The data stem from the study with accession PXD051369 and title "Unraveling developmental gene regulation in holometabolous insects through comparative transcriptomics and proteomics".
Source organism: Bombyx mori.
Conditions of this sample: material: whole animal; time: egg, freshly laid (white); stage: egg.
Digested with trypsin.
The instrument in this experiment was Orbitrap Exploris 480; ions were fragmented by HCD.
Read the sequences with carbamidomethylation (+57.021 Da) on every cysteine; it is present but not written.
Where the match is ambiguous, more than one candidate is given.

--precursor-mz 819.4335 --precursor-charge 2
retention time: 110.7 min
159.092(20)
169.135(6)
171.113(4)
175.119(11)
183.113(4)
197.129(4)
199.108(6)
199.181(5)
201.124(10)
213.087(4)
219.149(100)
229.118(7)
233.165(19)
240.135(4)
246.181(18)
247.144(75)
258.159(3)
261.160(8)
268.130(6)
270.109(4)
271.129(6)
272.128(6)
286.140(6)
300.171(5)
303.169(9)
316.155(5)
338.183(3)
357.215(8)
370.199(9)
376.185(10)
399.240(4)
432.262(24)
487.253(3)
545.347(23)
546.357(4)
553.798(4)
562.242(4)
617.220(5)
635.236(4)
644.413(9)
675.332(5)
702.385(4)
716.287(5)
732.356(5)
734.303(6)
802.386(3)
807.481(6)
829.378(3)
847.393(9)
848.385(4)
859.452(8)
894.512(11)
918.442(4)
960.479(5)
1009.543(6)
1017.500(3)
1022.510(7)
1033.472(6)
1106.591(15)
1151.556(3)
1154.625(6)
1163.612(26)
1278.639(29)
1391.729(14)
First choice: VFLDGPDSYVLWVK, very strong, 99%
Molecular formula: C80H116N16O21; Error: +1.4 ppm; Share of listed intensity explained: 70%; Bond coverage: 11 of 13; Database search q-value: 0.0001; Species: Bombyx mori; Observed mass: 1636.852 Da
Peak assignments: 246.181 y(2) +VK, 432.262 y(3) +W, 545.347 y(4) +L, 644.413 y(5) +V, 807.481 y(6) +Y, 894.512 y(7) +S, 1009.543 y(8) +D, 1106.591 y(9) +P, 553.798 y(9)^2+, 1163.612 y(10) +G, 1278.639 y(11) +D, 1391.729 y(12) +L, 247.144 b(2) +VF, 219.149 a(2), 201.124 int. LD-CO, 213.087 int. PD, 229.118 int. LD, 233.165 int. FL-CO, 261.160 int. FL, 270.109 int. DGP, 286.140 int. LDG, 300.171 int. LW, 376.185 int. FLD, 399.240 int. VLW, 675.332 int. PDSYVL, 159.092 Imm-W